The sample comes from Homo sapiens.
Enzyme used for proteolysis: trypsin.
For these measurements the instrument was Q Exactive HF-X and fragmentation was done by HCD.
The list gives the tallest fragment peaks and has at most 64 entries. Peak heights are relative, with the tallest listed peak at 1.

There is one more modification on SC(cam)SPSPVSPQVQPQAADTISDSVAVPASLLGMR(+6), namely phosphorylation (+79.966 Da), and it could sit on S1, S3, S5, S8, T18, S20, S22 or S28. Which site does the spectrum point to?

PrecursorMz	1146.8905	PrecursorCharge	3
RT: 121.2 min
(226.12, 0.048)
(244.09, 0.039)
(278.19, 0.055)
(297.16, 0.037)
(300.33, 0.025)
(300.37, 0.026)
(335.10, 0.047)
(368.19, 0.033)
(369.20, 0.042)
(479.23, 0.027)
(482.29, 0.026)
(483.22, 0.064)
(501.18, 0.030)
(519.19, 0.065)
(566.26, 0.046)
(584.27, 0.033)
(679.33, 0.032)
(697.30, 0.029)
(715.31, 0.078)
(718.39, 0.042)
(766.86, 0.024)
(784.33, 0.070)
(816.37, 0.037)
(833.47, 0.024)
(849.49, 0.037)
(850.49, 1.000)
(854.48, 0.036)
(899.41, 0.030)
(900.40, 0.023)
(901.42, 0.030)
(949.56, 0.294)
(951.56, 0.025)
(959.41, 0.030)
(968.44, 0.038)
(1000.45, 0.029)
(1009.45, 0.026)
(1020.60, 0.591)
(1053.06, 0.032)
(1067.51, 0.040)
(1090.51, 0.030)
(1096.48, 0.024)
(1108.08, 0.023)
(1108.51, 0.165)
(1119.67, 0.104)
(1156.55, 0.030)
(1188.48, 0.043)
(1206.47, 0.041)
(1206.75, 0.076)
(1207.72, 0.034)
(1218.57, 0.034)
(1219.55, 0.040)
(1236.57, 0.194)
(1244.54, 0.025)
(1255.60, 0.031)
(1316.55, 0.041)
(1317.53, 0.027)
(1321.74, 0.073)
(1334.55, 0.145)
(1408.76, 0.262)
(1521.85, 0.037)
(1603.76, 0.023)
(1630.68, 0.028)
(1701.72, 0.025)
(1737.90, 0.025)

The position is S8, as in SC(cam)SPSPVS(ph)PQVQPQAADTISDSVAVPASLLGMR(+6). Placement on S8 fits b5 at 519.19 and b7 at 715.31; placement on S5 does not. S8 accounts for b3 at 335.10, b5 at 519.19 and b7 at 715.31, which S3 cannot do. On the basis of b3 at 335.10, b5 at 519.19 and b7 at 715.31, the site that fits is S8, not S1.

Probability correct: 99%
Peak annotations: 369.20: y3, 482.29: y4, 850.49: y8, 949.56: y9, 1020.60: y10, 1119.67: y11, 1408.76: y14, 1521.85: y15, 1053.06: y21²⁺, 335.10: b3, 519.19: b5, 715.31: b7, 1334.55: b12, 1701.72: b16, 833.47: y8-NH3, 1108.08: y22-H2O²⁺, 501.18: b5-H2O, 697.30: b7-H2O, 784.33: b8-H3PO4, 1009.45: b10-H3PO4, 1108.51: b11-H3PO4, 1188.48: b11-H2O, 1236.57: b12-H3PO4, 1316.55: b12-H2O, 1317.53: b12-NH3, 1603.76: b16-H3PO4, 226.12: internal-PQ, 297.16: internal-PQA, 368.19: internal-PQAA, 483.22: internal-PQAAD